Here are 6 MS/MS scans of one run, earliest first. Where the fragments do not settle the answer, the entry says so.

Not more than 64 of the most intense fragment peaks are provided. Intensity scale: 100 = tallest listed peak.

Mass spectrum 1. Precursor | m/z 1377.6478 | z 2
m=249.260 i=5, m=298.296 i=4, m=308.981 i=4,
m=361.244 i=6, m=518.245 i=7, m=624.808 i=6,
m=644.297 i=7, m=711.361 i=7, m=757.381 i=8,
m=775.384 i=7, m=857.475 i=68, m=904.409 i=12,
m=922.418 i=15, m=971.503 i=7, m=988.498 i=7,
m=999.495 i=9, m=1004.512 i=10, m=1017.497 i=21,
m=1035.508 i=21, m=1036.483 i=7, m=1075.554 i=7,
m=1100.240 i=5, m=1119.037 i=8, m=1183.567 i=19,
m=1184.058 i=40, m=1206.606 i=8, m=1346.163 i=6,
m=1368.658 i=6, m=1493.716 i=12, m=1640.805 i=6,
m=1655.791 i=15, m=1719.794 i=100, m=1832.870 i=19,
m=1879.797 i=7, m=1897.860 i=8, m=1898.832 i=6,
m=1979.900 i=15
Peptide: TTDVTGSIM[+15.9949]LPEGTEMAM[+15.9949]PGDNITIK (prob. 90%)
Explained intensity: 75% | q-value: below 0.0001 | Protein match: Elongation factor Tu (tuf, A0A0D8FWX0)
Fragment ions: y3 at 361.244 | y8 at 857.475 | y9 at 1004.512 | y10 at 1075.554 | y11 at 1206.606 | y14 at 1493.716 | y16 at 1719.794 | y17 at 1832.870 | y18 at 1979.900 | y21++ at 1119.037 | b5 at 518.245 | b8 at 775.384 | b9 at 922.418 | b10 at 1035.508 | b18 at 1897.860 | y16-CH4SO at 1655.791 | b7-H2O at 644.297 | b8-H2O at 757.381 | b9-H2O at 904.409 | b10-CH4SO at 971.503 | b10-H2O at 1017.497 | b18-H2O at 1879.797 | parent-H2O++ at 1368.658

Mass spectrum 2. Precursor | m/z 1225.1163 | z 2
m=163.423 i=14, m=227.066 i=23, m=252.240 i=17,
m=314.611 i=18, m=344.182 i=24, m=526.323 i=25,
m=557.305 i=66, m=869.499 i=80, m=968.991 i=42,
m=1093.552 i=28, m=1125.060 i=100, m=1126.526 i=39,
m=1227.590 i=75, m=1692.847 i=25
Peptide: SLPGASPM[+15.9949]GPVLVTPDELDPLGDR (prob. 90%)
Explained intensity: 56% | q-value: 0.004 | Protein match: Ureidoglycolate lyase (FEAC_17270, A0A0D8FT94)
Fragment ions: y5 at 557.305 | y10 at 1126.526 | y11 at 1227.590 | y18++ at 968.991 | y22++ at 1125.060

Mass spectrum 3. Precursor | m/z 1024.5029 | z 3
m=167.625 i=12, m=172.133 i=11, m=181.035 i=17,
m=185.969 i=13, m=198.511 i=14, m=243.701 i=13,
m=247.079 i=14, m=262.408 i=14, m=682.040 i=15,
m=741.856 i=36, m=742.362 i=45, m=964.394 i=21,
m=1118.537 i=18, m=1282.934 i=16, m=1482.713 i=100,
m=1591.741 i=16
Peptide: MVTNELM[+15.9949]GEKLDIVPFSEDVVEYLER (prob. 35%) / M[+15.9949]VTNELMGEKLDIVPFSEDVVEYLER (prob. 25%)
Fragment ions under the best match: y12 at 1482.713 | y12++ at 741.856 | y12++ 13C at 742.362

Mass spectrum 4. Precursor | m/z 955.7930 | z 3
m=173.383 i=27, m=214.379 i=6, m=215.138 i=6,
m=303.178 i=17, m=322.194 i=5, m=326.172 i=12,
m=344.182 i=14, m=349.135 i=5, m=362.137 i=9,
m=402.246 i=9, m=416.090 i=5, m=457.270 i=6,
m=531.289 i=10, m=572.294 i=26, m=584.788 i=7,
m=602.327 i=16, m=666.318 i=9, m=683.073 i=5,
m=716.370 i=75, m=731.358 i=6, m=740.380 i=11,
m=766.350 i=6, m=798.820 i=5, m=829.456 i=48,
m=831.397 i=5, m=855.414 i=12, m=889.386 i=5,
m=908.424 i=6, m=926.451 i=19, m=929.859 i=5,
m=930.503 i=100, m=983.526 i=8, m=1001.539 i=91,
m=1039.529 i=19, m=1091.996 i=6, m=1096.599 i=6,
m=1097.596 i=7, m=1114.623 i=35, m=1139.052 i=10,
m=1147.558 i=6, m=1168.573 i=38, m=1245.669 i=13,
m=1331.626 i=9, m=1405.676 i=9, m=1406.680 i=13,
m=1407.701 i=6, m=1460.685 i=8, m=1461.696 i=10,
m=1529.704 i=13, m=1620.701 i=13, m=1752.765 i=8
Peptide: ITEIDPADALEYEC[+57.0215]MLATINAEVGAR (prob. 99%)
Explained intensity: 81% | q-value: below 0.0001 | Protein match: Acetolactate synthase small subunit (ilvH, A0A0D8FWZ6)
Fragment ions: y3 at 303.178 | y4 at 402.246 | y5 at 531.289 | y6 at 602.327 | y7 at 716.370 | y8 at 829.456 | y9 at 930.503 | y10 at 1001.539 | y11 at 1114.623 | y12 at 1245.669 | y13 at 1405.676 | y21++ at 1147.558 | b2 at 215.138 | b3 at 344.182 | b4 at 457.270 | b5 at 572.294 | b7 at 740.380 | b8 at 855.414 | b9 at 926.451 | b10 at 1039.529 | b11 at 1168.573 | b12 at 1331.626 | b13 at 1460.685 | b14 at 1620.701 | y10-H2O at 983.526 | y11-H2O at 1096.599 | y11-NH3 at 1097.596 | b3-H2O at 326.172 | b9-H2O at 908.424 | y13 13C at 1406.680 | b13 13C at 1461.696

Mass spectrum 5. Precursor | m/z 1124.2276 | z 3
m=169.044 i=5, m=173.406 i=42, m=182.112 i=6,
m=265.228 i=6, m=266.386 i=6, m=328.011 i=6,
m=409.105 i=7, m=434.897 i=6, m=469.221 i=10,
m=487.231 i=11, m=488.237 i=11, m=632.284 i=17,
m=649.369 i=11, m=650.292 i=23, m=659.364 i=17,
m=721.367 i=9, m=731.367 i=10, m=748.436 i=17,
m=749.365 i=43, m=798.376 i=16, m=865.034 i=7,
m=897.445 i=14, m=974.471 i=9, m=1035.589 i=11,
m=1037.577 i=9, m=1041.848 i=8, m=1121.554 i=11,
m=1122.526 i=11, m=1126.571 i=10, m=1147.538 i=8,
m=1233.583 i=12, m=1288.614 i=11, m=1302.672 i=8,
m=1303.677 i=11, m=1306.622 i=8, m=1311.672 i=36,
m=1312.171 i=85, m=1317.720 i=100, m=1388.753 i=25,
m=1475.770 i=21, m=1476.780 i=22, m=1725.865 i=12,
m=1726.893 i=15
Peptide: SAWAAYVPGAFPDNVVSYSAPNASTVVFQLNK (prob. 90%)
Explained intensity: 67% | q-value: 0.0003 | Protein match: Periplasmic oligopeptide-binding protein (oppA, A0A0D8FXN5)
Fragment ions: y5 at 649.369 | y6 at 748.436 | y9 at 1035.589 | y12 at 1317.720 | y12++ at 659.364 | y13 at 1388.753 | y14 at 1475.770 | y16 at 1725.865 | y25++ at 1311.672 | b5 at 487.231 | b6 at 650.292 | b7 at 749.365 | b10 at 974.471 | b11 at 1121.554 | y25-H2O++ at 1302.672 | b5-H2O at 469.221 | b6-H2O at 632.284 | a7 at 721.367 | y25++ 13C at 1312.171 | y14 13C at 1476.780

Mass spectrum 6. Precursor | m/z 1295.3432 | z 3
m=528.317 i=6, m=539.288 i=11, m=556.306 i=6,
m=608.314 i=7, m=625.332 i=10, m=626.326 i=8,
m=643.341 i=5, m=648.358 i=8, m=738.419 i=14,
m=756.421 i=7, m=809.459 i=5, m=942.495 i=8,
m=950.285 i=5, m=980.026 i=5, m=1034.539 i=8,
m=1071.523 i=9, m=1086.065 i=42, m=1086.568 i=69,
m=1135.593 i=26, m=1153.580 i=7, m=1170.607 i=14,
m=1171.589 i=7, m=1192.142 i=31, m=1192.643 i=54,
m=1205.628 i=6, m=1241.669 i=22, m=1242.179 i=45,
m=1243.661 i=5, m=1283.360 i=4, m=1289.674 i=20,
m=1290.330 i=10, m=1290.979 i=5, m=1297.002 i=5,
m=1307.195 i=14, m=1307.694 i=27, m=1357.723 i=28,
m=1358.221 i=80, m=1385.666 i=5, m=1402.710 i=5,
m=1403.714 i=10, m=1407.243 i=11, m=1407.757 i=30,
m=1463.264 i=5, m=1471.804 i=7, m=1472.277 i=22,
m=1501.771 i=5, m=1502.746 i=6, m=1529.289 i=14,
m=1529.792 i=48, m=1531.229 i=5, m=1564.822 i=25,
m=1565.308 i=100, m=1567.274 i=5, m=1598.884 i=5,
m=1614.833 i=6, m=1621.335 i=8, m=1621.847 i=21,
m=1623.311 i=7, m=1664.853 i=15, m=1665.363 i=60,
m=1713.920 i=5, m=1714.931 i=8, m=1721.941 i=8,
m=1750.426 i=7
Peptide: TGINGLSIADEVTMVIVPDLVTAATRPDGTIDLAMWK (prob. 90%)
Explained intensity: 73% | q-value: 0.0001 | Protein match: Phage tail sheath protein (FEAC_28460, A0A0D8FR14)
Fragment ions: y5 at 648.358 | y9 at 1034.539 | y18++ at 980.026 | y20++ at 1086.065 | y21++ at 1135.593 | y22++ at 1192.142 | y23++ at 1241.669 | y24++ at 1307.195 | y25++ at 1357.723 | y26++ at 1407.243 | y28++ at 1529.289 | y29++ at 1564.822 | y30++ at 1621.335 | y31++ at 1664.853 | b6 at 556.306 | b7 at 643.341 | b8 at 756.421 | b10 at 942.495 | b11 at 1071.523 | b12 at 1170.607 | b14 at 1402.710 | b15 at 1501.771 | b16 at 1614.833 | b17 at 1713.920 | y27-NH3++ at 1463.264 | b6-NH3 at 539.288 | b7-H2O at 625.332 | b7-NH3 at 626.326 | b8-H2O at 738.419 | b9-H2O at 809.459 | b12-NH3 at 1153.580 | b14-NH3 at 1385.666 | a6 at 528.317 | parent-NH3+++ at 1289.674 | y20++ 13C at 1086.568 | y22++ 13C at 1192.643 | y23++ 13C at 1242.179 | y24++ 13C at 1307.694 | y25++ 13C at 1358.221 | y26++ 13C at 1407.757 | y28++ 13C at 1529.792 | y30++ 13C at 1621.847 | b17 13C at 1714.931

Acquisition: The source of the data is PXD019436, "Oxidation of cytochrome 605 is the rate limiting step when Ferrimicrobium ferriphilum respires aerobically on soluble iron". The specimen is from Ferrimicrobium acidiphilum DSM 19497. Conditions of this sample: strain: DSM 19497; material: cells. Protease for the digest: trypsin. Instrument: Orbitrap Fusion (fragmentation by HCD).